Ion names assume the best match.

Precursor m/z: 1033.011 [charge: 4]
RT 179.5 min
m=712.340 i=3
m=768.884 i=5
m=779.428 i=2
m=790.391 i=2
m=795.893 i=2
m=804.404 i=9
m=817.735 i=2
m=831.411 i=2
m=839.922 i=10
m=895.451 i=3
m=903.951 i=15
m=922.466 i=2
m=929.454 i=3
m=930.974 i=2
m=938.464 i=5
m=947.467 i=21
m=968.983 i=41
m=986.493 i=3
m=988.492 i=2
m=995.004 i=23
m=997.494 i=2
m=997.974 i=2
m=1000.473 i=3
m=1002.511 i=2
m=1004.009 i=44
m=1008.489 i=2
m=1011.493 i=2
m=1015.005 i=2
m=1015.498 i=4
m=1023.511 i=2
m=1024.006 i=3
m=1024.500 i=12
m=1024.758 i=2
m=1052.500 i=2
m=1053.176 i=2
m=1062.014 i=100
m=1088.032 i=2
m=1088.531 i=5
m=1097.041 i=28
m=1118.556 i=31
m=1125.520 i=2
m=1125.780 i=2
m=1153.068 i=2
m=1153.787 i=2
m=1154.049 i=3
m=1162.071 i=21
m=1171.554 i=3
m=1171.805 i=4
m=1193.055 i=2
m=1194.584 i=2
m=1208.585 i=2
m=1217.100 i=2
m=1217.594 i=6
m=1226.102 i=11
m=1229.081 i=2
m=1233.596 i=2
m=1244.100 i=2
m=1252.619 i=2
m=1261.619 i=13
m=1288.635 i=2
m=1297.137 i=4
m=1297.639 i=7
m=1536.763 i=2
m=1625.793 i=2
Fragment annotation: y11 (1194.584), y18^2 (968.983), y20^2 (1062.014), y21^2 (1118.556), y22^2 (1162.071), y23^2 (1226.102), y23^3 (817.735), y24^2 (1261.619), y25^2 (1297.137), y32^2 (1625.793), b14^2 (712.340), b15 (1536.763), b15^2 (768.884), b16^2 (804.404), b17^2 (839.922), b18^2 (903.951), b19^2 (947.467), b20^2 (1004.009), b22^2 (1097.041), y19-H2O^2 (1024.500), y22-H2O^2 (1153.068), y23-H2O^2 (1217.100), y23-NH3^2 (1217.594), y24-H2O^2 (1252.619), y25-NH3^2 (1288.635), b16-NH3^2 (795.893), b17-NH3^2 (831.411), b19-H2O^2 (938.464), b20-H2O^2 (995.004), b21-H2O^2 (1023.511), b21-NH3^2 (1024.006), b22-H2O^2 (1088.032), b22-NH3^2 (1088.531), y25^2 13C (1297.639)
Hits:
1) FNQAIAHPGEMVGALAAQSLGEPATQMTLNTFHYAGVSAK (highly likely, 90%)
Elemental formula: C182H282N50O56S2 | Calculated monoisotopic mass: 4128.0197 Da | Matched intensity: 87% | Backbone bonds with an ion: 10 of 39 | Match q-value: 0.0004 | Protein: DNA-directed RNA polymerase II subunit RPB1 (Polr2a, P08775) | Protein's organism: Mus musculus | Order not fixed by the main ion series: F1-P8, G9-A14, G21-E22, P23-L29, N30-K40

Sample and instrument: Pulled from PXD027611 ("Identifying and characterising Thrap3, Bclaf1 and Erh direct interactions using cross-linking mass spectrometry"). Organism of origin: Mus musculus. The peptides result from digestion with trypsin. MS instrument: Orbitrap Fusion Lumos | fragmentation: CID.